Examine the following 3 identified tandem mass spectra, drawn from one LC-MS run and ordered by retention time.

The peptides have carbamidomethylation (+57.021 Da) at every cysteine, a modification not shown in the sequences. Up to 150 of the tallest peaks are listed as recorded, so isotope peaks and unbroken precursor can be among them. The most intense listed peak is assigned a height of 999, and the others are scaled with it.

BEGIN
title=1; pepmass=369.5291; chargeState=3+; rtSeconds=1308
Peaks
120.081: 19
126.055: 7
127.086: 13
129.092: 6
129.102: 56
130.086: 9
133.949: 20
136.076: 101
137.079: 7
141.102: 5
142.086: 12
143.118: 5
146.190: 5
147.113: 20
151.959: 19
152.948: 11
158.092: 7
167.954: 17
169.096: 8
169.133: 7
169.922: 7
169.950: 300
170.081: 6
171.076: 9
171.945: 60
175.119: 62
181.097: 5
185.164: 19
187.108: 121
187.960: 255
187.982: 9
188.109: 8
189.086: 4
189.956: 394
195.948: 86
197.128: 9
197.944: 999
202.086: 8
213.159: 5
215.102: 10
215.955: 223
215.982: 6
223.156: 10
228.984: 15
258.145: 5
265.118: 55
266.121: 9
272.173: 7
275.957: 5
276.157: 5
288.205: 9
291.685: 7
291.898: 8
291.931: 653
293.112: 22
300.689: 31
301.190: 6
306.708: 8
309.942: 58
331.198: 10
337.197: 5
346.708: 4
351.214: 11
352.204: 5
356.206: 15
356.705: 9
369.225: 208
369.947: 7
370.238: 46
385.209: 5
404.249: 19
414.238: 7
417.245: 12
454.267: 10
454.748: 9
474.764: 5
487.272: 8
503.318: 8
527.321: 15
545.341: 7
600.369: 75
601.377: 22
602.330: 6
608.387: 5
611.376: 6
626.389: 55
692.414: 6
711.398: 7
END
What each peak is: 147.113 is y1; 276.157 is y2; 404.249 is y3; 503.318 is y4; 600.369 is y5; 300.689 is y5++; 215.102 is b2; 129.102 is y1-H2O; 130.086 is y1-NH3; 258.145 is y2-H2O; 291.685 is y5-H2O++; 711.398 is y6-H2O; 356.206 is y6-H2O++; 487.272 is y8-H2O++; 187.108 is a2; 136.076 is imm(Y); 137.079 is imm(Y) iso1; 188.109 is a2 iso1; 301.190 is y5++ iso1; 356.705 is y6-H2O++ iso1; 601.377 is y5 iso1
Leading candidate: DVYEPVKEK
How sure: 85%
Theoretical neutral mass: 1105.5655 Da
Intensity explained: 12%
Backbone bonds with an ion: 6 of 8
Measured neutral mass: 1105.565 Da
Order not shown by the fragments: D1-V2, Y3-E4

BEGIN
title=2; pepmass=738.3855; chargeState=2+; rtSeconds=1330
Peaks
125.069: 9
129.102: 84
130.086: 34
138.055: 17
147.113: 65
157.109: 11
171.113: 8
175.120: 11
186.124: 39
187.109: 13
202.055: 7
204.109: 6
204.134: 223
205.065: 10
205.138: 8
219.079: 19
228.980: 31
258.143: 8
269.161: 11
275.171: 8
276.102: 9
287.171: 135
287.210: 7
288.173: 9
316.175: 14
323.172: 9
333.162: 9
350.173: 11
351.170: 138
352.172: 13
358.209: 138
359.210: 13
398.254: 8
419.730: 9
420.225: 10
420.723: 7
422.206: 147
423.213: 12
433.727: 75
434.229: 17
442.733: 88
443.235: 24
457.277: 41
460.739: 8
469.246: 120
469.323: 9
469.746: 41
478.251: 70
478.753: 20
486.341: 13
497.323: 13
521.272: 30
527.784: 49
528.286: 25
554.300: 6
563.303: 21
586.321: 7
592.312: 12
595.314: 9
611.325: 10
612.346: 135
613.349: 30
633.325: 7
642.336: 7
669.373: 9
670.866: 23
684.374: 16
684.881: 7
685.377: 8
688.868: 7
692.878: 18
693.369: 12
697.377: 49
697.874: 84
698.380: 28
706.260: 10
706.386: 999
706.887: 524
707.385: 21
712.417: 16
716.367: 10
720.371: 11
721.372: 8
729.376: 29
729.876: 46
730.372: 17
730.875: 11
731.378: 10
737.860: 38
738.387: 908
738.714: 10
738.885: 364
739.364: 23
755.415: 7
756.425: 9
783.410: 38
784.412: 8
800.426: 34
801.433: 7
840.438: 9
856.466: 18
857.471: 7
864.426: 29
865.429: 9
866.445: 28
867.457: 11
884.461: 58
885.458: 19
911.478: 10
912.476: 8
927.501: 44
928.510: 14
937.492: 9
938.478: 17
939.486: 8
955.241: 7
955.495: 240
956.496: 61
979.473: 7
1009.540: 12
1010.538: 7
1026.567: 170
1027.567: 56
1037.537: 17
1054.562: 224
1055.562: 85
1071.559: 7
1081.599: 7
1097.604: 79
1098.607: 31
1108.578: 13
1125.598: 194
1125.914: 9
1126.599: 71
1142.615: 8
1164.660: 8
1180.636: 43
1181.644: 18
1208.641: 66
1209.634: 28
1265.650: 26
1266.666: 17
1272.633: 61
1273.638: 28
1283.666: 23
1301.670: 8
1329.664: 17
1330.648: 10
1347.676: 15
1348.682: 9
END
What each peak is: 147.113 is y1; 204.134 is y2; 351.170 is y3; 422.206 is y4; 521.272 is y5; 592.312 is y6; 864.426 is y9; 398.254 is b3; 497.323 is b4; 612.346 is b5; 669.373 is b6; 783.410 is b7; 884.461 is b8; 442.733 is b8++; 955.495 is b9; 478.251 is b9++; 1054.562 is b10; 527.784 is b10++; 1125.598 is b11; 563.303 is b11++; 1272.633 is b12; 1329.664 is b13; 129.102 is y1-H2O; 130.086 is y1-NH3; 186.124 is y2-H2O; 187.109 is y2-NH3; 287.171 is y3-CH4SO; 333.162 is y3-H2O; 358.209 is y4-CH4SO; 457.277 is y5-CH4SO; 800.426 is y9-CH4SO; 595.314 is b5-NH3; 866.445 is b8-H2O; 433.727 is b8-H2O++; 937.492 is b9-H2O; 469.246 is b9-H2O++; 1037.537 is b10-NH3; 1108.578 is b11-NH3; 554.300 is b11-H2O++; 1208.641 is b12-CH4SO; 1265.650 is b13-CH4SO; 469.323 is a4; 755.415 is a7; 856.466 is a8; 927.501 is a9; 1026.567 is a10; 1097.604 is a11; 1301.670 is a13; 706.386 is parent-CH4SO++; 729.376 is parent-H2O++; 729.876 is parent-NH3++; 738.387 is parent++; 171.113 is internal AV; 205.065 is internal M[Oxidation]G; 219.079 is internal AM[Oxidation]; 276.102 is internal AM[Oxidation]G; 205.138 is y2 iso1; 288.173 is y3-CH4SO iso1; 352.172 is y3 iso1; 359.210 is y4-CH4SO iso1; 423.213 is y4 iso1; 434.229 is b8-H2O++ iso1; 443.235 is b8++ iso1; 469.746 is b9-H2O++ iso1; 478.753 is b9++ iso1; 528.286 is b10++ iso1; 613.349 is b5 iso1; 706.887 is parent-CH4SO++ iso1; 707.385 is parent-CH4SO++ iso2; 730.372 is parent-NH3++ iso1; 730.875 is parent-NH3++ iso2; 731.378 is parent-NH3++ iso3; 738.885 is parent++ iso1; 784.412 is b7 iso1; 801.433 is y9-CH4SO iso1; 857.471 is a8 iso1; 865.429 is y9 iso1; 885.458 is b8 iso1; 928.510 is a9 iso1; 956.496 is b9 iso1; 1027.567 is a10 iso1; 1055.562 is b10 iso1; 1098.607 is a11 iso1; 1126.599 is b11 iso1; 1273.638 is b12 iso1
Leading candidate: RIQVDGNTAVAM[Oxidation]GK
How sure: 99%
Theoretical neutral mass: 1474.7562 Da
Intensity explained: 88%
Backbone bonds with an ion: 11 of 13
Measured neutral mass: 1474.756 Da
Order not shown by the fragments: R1-Q3

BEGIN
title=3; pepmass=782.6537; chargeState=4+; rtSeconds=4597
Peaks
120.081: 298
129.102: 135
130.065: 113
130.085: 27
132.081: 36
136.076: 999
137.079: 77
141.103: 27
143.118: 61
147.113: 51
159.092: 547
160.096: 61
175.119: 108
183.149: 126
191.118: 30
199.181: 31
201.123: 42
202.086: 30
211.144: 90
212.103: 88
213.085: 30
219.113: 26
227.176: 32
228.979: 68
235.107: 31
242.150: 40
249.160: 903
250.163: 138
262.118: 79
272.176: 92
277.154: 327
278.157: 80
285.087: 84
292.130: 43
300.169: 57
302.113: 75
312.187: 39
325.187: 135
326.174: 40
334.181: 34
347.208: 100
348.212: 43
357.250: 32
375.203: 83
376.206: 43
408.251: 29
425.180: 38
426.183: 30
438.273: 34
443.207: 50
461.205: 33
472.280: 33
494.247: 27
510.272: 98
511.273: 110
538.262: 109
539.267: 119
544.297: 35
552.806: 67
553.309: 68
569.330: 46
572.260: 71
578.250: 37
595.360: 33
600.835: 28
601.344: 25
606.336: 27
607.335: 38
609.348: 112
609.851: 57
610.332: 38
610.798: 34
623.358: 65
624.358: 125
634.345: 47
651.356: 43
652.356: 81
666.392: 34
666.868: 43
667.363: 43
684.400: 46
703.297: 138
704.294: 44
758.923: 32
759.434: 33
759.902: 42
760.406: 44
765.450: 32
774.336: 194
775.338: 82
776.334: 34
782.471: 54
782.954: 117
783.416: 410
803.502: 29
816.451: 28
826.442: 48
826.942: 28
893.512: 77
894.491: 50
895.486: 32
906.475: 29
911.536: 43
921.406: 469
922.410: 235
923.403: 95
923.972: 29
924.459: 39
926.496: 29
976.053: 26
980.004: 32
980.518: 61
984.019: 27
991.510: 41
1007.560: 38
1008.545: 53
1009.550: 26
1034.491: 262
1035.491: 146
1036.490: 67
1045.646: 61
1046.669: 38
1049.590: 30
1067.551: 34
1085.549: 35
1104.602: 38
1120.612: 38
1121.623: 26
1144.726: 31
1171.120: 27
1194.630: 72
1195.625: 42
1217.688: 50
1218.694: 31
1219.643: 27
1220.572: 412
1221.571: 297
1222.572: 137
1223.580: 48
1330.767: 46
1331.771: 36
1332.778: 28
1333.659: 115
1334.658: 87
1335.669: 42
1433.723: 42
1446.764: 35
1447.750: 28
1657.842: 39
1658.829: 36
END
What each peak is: 175.119 is y1; 572.260 is y4; 703.297 is y5; 235.107 is y5+++; 774.336 is y6; 921.406 is y7; 461.205 is y7++; 1034.491 is y8; 1220.572 is y9; 610.798 is y9++; 1333.659 is y10; 1446.764 is y11; 1657.842 is y13; 991.510 is y16++; 277.154 is b2; 578.250 is b4; 249.160 is a2; 183.149 is internal PI-CO; 191.118 is internal FA-CO; 199.181 is internal LI-CO; 211.144 is internal PI; 212.103 is internal NP; 213.085 is internal DP; 219.113 is internal FA; 227.176 is internal LI; 272.176 is internal IW-CO; 300.169 is internal IW; 302.113 is internal WD; 325.187 is internal PLN; 326.174 is internal DPI; 438.273 is internal PNLI; 472.280 is internal ITEK; 569.330 is internal PITEK; 120.081 is imm(F); 136.076 is imm(Y); 159.092 is imm(W); 137.079 is imm(Y) iso1; 160.096 is imm(W) iso1; 250.163 is a2 iso1; 278.157 is b2 iso1; 704.294 is y5 iso1; 775.338 is y6 iso1; 776.334 is y6 iso2; 922.410 is y7 iso1; 1035.491 is y8 iso1; 1036.490 is y8 iso2; 1221.571 is y9 iso1; 1222.572 is y9 iso2; 1223.580 is y9 iso3; 1334.658 is y10 iso1; 1335.669 is y10 iso2
Leading candidate: YIWDPITEKPLNPNLIWIFAMEMHR
How sure: 99%
Theoretical neutral mass: 3126.5823 Da
Intensity explained: 59%
Backbone bonds with an ion: 13 of 24
Measured neutral mass: 3126.586 Da
Order not shown by the fragments: Y1-I2, W3-D4, P5-K9, P10-N12, P13-N14, E22-H24

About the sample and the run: Sample conditions: organism: Metallosphaera javensis and Candidatus Micrarchaeota ARM-1; material: whole cells; treatment: co-culture with symbiont ARM-1. The proteins had been digested by trypsin. Acquisition: HCD on Orbitrap Exploris 480.